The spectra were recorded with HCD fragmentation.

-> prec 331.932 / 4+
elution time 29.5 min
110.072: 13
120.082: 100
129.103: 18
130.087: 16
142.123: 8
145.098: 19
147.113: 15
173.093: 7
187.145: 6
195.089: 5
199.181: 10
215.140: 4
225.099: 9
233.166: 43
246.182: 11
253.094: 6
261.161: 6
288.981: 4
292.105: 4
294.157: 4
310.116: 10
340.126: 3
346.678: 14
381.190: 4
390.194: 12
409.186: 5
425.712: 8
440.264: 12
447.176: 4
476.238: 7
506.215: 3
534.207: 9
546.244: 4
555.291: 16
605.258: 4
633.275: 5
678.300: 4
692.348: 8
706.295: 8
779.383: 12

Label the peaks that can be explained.
110.072 is imm(H), 120.082 is imm(F), 129.103 is y1-H2O, 130.087 is y1-NH3, 145.098 is int(TA-CO), 147.113 is y1, 173.093 is int(TA), 187.145 is int(IT-CO), 195.089 is int(GH), 215.140 is int(IT), 225.099 is int(SH), 233.166 is a2, 246.182 is y2, 253.094 is int(HD), 261.161 is b2, 294.157 is int(GHV), 310.116 is int(HDG), 340.126 is int(SHD), 346.678 is y6 2+, 381.190 is y7-H2O 2+, 390.194 is y7 2+, 409.186 is int(DGHV), 425.712 is y8 2+, 440.264 is y4, 447.176 is int(HDGH), 476.238 is y9 2+, 555.291 is y5, 692.348 is y6, 779.383 is y7

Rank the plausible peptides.
FIITASHDGHVK, 99%